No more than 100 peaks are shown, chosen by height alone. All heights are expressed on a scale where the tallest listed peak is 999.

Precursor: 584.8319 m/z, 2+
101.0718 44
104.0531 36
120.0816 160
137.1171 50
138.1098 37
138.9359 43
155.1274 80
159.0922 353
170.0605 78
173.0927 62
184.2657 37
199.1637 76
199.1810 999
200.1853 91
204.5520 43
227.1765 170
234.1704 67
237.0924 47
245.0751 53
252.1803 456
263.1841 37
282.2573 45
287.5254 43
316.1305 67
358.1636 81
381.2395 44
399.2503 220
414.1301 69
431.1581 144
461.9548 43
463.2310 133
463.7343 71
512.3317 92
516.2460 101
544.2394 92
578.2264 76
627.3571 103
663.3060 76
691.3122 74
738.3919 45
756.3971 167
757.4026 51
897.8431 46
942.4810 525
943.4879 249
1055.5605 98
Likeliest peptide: IIWEDIFPK(+8.01)
Probability correct: 99%
Mods: a heavy SILAC label on K9
Formula: C52[13C]6H85N9[15N]2O14
Calculated mass: 1167.6419 Da
Explained intensity: 81%
Backbone bonds with an ion: 8 of 8
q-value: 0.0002
Source protein: Glycogen debranching enzyme (AGL, P35573)
Location: 287-295
Organism: Homo sapiens
Peak labels: 120.0816 F immonium, 137.1171 y1-H2O, 155.1274 y1, 159.0922 W immonium, 199.1810 a2, 200.1853 a2 13C, 227.1765 b2, 234.1704 y2-H2O, 245.0751 int. ED, 252.1803 y2, 316.1305 int. WE, 358.1636 int. EDI, 381.2395 y3-H2O, 399.2503 y3, 431.1581 int. WED, 463.2310 y7-NH3++, 463.7343 y7-NH3++ 13C, 512.3317 y4, 544.2394 int. IWED, 627.3571 y5, 738.3919 y6-H2O, 756.3971 y6, 757.4026 y6 13C, 942.4810 y7, 943.4879 y7 13C, 1055.5605 y8

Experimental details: Taxon: Homo sapiens. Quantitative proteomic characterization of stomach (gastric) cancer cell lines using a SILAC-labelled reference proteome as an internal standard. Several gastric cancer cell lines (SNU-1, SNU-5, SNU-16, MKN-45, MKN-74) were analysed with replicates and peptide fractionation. Recorded for this sample: strain: SNU-16; material: cells; health: stomach cancer; fraction: fraction 6. The protein sample was treated with trypsin for digestion. These are HCD spectra acquired on Q Exactive.